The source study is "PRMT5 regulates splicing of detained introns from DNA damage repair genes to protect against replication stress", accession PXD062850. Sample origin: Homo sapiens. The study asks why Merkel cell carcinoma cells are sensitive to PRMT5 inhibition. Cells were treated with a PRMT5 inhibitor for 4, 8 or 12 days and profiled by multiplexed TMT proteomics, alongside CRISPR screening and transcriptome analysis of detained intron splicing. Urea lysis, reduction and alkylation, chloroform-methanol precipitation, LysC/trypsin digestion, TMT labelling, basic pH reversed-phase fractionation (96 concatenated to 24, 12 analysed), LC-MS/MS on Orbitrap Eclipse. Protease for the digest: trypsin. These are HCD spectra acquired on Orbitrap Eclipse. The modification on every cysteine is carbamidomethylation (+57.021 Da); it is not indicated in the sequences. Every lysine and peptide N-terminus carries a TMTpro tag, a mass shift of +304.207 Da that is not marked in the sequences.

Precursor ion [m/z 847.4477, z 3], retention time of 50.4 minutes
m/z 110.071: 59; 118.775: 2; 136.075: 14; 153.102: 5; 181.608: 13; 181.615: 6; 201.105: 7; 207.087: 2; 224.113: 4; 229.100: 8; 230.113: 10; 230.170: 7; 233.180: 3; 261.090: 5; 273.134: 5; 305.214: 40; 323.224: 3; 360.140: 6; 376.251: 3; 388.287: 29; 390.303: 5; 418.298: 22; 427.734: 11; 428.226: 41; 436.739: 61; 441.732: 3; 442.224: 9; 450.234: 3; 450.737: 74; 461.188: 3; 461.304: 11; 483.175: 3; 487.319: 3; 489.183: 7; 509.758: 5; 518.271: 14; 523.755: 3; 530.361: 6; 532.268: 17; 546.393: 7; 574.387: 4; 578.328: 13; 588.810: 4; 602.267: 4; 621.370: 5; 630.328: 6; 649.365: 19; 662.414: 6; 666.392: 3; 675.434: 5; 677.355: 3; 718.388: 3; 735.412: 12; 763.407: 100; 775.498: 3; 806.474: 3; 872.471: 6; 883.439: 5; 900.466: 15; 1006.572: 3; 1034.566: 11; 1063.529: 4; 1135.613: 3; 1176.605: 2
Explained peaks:
y2 +PN: 230.113
y3 +K: 662.414
y4 +L: 775.498
b1 +I: 418.298
b2 +C: 578.328
b3 +A: 649.365
b4 +N: 763.407
b5 +H: 900.466
b5++: 450.737
b6 +Y: 1063.529
b6++: 532.268
b7 +I: 1176.605
b7++: 588.810
b5-H2O++: 441.732
b5-NH3++: 442.224
b6-NH3++: 523.755
b8-H2O++: 630.328
a1: 390.303
a3: 621.370
a4: 735.412
a5: 872.471
int. PM-CO: 201.105
int. PM: 229.100
int. ME: 261.090
int. PMM: 360.140
int. TPMM: 461.188
int. CANH: 483.175
int. PMME: 489.183
int. KP: 530.361
int. LK: 546.393
int. PMMEL: 602.267
int. ELK: 675.434
int. MELK: 806.474
int. PMMELK: 1034.566
H immonium: 110.071
Y immonium: 136.075
whole tag: 305.214
What it could be: {"ICANHYITPMMELKPN": "99%"}
Modifications: only the fixed ones
Precursor mass error: -1.3 ppm
Bonds covered: 10 of 15
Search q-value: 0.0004
Species: Homo sapiens
Specificity: one end was not made by the enzyme
Residues whose order the peaks leave open: T8-E12, P15-N16